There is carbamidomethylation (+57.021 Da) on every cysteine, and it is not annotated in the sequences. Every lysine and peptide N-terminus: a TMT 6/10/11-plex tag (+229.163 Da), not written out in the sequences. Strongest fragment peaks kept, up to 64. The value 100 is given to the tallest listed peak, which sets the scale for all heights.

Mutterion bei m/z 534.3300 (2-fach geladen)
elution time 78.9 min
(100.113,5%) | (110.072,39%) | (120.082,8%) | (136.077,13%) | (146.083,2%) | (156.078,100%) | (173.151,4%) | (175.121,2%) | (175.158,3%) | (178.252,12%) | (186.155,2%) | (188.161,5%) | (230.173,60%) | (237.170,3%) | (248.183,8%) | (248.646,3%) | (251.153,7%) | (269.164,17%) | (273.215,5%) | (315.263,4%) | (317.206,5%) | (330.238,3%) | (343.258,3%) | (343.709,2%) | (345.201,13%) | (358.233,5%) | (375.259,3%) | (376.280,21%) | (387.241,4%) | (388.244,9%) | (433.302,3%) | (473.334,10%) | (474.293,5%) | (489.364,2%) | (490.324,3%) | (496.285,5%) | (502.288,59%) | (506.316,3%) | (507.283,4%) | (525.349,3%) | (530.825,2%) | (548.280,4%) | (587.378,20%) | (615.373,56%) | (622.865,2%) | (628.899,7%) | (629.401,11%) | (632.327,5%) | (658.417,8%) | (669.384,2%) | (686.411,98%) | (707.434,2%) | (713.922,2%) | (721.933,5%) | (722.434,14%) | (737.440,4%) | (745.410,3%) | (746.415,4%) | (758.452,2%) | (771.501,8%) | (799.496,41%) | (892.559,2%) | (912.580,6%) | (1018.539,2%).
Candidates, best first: {"SANIALLH": 0.99}
Modified residues: only the fixed ones
Elemental formula: C45[13C]4H83N12[15N]O13
Calculated mass: 1066.6338 Da
Mass error: +10.9 ppm
Bond coverage: 7 of 7
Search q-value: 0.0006
Protein: Large ribosomal subunit protein uL2 (rplB, B8G1W9)
Position in protein: 88-95
Neutral mass: 1066.645 Da
Cleavage: one end was not made by the enzyme
Peaks accounted for:
- imm. H, 110.072
- y1, 156.078
- intact tag, 230.173
- y2-H2O, 251.153
- y2, 269.164
- b1, 317.206
- b2, 388.244
- a3, 474.293
- b3, 502.288
- a4, 587.378
- b4, 615.373
- a5, 658.417
- b5-NH3, 669.384
- b5, 686.411
- a6, 771.501
- b6, 799.496
- b7, 912.580

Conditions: The analysed material came from Desulfitobacterium hafniense DCB-2. Sample conditions: strain: DCB-2; material: cells; extract: OFF-Gel peptide fraction; fraction: 11. Protease: trypsin. Data were collected with HCD fragmentation on Orbitrap Fusion Lumos.